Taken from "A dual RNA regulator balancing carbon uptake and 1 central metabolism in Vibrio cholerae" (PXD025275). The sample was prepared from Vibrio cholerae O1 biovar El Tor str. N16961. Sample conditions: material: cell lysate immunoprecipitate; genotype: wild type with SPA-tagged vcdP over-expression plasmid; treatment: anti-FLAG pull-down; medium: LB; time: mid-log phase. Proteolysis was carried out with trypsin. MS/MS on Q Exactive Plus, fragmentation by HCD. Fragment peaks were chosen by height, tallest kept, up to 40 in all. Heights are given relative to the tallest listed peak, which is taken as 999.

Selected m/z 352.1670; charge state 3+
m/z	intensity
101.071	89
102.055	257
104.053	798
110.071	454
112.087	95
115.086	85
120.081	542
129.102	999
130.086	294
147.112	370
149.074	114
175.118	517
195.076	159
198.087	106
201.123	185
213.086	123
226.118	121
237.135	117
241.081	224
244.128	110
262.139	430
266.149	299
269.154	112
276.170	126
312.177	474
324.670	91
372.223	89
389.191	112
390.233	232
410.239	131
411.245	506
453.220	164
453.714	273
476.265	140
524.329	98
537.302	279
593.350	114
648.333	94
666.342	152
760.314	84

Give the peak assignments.
| m/z | ion |
|---|---|
| 147.112 | y1 |
| 262.139 | y2 |
| 390.233 | y3 |
| 537.302 | y4 |
| 269.154 | y4++ |
| 666.342 | y5 |
| 129.102 | y1-H2O |
| 130.086 | y1-NH3 |
| 244.128 | y2-H2O |
| 372.223 | y3-H2O |
| 648.333 | y5-H2O |
| 324.670 | y5-H2O++ |
| 389.191 | y6-H2O++ |
| 453.220 | y7-H2O++ |
| 453.714 | y7-NH3++ |
| 276.170 | FK internal |
| 101.071 | immonium Q |
| 102.055 | immonium E |
| 104.053 | immonium M |
| 120.081 | immonium F |

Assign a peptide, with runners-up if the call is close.
MQEEFKDK
Confidence: confident, 98%